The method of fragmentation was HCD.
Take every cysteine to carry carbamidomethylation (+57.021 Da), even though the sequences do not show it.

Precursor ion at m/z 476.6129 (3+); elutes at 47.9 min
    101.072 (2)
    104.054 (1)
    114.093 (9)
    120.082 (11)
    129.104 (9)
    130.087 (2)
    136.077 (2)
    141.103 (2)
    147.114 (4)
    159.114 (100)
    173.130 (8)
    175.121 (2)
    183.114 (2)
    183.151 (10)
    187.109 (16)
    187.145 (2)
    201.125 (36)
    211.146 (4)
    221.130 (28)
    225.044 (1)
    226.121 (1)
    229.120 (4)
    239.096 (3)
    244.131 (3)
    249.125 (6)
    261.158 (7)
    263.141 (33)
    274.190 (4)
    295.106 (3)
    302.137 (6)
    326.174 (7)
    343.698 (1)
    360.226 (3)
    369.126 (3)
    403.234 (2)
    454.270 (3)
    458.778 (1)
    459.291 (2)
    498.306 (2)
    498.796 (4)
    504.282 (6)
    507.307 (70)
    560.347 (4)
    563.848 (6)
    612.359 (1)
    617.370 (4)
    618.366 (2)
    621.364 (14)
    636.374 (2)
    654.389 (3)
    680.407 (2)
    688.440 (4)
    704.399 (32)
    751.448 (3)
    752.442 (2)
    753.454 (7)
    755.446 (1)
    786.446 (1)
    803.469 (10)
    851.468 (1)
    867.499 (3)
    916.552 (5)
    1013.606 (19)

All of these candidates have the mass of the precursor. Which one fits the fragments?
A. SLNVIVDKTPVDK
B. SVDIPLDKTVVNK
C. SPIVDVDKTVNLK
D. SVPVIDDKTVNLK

The answer is B.

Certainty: 99%
Peaks accounted for:
| m/z | ion |
|---|---|
| 159.114 | a2 |
| 507.307 | y9^2+ |
| 201.125 | internal TV |
| 1013.606 | y9 |
| 187.109 | b2 |
| 621.364 | y11^2+ |
| 183.151 | internal IP-CO |
| 803.469 | y7 |
| 129.104 | y1-H2O |
| 173.130 | internal TV-CO |
| 261.158 | y2 |
| 326.174 | internal DIP |
| 302.137 | b3 |
| 563.848 | y10^2+ |
| 916.552 | y8 |
| 560.347 | y5 |
| 147.114 | y1 |
| 211.146 | internal IP |
| 229.120 | internal DI |
| 498.796 | y9-NH3^2+ |
| 688.440 | y6 |
| 454.270 | internal PLDK |
| 244.131 | y2-NH3 |
| 360.226 | y3 |
| 654.389 | internal PLDKTV |
| 130.087 | y1-NH3 |
| 459.291 | y4 |
| 183.114 | internal TV-H2O |
| 498.306 | y9-H2O^2+ |
| 786.446 | y7-NH3 |
| 612.359 | y11-H2O^2+ |
| 458.778 | y8^2+ |